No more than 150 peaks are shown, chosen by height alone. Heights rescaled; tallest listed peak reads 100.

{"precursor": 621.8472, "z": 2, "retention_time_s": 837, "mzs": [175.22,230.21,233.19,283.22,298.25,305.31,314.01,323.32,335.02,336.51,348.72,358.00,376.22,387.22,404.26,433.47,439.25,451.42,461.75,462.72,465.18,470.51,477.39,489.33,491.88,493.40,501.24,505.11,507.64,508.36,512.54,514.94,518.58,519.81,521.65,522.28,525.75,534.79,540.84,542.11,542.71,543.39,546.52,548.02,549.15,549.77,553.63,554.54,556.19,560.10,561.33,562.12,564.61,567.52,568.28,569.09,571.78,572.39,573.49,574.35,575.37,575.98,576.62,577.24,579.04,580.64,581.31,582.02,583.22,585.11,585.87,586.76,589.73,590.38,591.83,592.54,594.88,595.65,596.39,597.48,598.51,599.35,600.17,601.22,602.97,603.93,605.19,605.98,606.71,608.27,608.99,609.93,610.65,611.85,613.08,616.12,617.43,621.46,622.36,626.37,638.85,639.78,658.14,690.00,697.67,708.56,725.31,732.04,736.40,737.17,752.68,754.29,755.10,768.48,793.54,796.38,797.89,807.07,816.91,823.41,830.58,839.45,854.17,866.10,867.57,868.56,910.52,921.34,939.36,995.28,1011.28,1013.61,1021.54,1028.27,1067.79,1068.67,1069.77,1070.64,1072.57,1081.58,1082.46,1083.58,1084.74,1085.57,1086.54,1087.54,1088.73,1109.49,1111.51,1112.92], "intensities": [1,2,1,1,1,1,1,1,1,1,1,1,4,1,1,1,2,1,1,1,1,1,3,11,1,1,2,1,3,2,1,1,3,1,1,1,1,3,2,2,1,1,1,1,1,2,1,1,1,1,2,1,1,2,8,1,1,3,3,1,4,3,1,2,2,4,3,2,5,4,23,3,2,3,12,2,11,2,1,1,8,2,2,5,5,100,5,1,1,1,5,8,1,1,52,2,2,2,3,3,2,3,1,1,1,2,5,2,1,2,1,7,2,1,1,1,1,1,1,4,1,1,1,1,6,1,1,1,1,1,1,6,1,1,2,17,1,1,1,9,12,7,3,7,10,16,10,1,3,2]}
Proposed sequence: [TMTpro]-ALHVNNDR - 99%
PTMs: a TMTpro tag on the N-terminus; Molecular formula: C46[13C]7H88N16[15N]2O16; Calculated monoisotopic mass: 1241.6801 Da; Precursor mass error: -0.2 ppm; Intensity explained: 21%; Bond coverage: 5 of 7; Taxon: Homo sapiens; Neutral mass: 1241.680 Da; Residues the ladder does not order: N5-D7
Annotation: 376.22 is b1+; 489.33 is b2+; 598.51 is a3+; 613.08 is p-H2O++; 626.37 is b3+; 725.31 is b4+; 754.29 is y6+; 755.10 is y6+ 13C; 867.57 is y7+; 868.56 is y7+ 13C; 1068.67 is b7+; 1069.77 is b7+ 13C

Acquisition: organism=Homo sapiens. Protein digestion was performed with trypsin. Mass spectrometer: Orbitrap Fusion Lumos. Fragmentation method: CID. Fragment m/z values are accurate only to about 0.5.